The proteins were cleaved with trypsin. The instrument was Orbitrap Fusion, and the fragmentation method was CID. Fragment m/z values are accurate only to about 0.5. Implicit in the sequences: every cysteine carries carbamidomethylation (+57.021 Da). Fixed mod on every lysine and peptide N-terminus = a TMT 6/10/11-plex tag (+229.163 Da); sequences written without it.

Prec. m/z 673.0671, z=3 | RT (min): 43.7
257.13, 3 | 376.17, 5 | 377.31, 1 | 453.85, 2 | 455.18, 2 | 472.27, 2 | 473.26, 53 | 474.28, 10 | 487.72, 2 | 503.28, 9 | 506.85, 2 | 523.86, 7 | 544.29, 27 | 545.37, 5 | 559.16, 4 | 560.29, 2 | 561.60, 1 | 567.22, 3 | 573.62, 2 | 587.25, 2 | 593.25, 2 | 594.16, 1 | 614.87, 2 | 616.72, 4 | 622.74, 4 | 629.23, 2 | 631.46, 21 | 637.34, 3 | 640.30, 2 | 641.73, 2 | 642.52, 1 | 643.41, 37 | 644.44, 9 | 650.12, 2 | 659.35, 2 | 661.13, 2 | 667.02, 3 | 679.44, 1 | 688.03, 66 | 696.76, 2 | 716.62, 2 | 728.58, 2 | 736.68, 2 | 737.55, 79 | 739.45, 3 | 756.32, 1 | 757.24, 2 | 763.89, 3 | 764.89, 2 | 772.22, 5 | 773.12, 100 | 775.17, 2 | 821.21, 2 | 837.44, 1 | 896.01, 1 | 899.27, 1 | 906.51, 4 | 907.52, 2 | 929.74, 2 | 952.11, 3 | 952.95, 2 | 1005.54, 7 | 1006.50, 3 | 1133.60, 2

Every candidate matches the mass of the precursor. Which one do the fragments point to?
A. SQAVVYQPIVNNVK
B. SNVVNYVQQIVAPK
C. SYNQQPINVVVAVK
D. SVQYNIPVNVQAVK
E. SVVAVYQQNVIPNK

B fits best.

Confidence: high, 99%
Fragment annotation: 376.17 is y1, 473.26 is y2, 544.29 is y3, 643.41 is y4, 906.51 is b6, 1005.54 is b7, 503.28 is b7 2+, 1133.60 is b8, 567.22 is b8 2+, 631.46 is b9 2+, 688.03 is b10 2+, 737.55 is b11 2+, 773.12 is b12 2+, 739.45 is y5-NH3, 763.89 is b12-H2O 2+, 377.31 is y1 iso1, 474.28 is y2 iso1, 545.37 is y3 iso1, 644.44 is y4 iso1, 907.52 is b6 iso1, 1006.50 is b7 iso1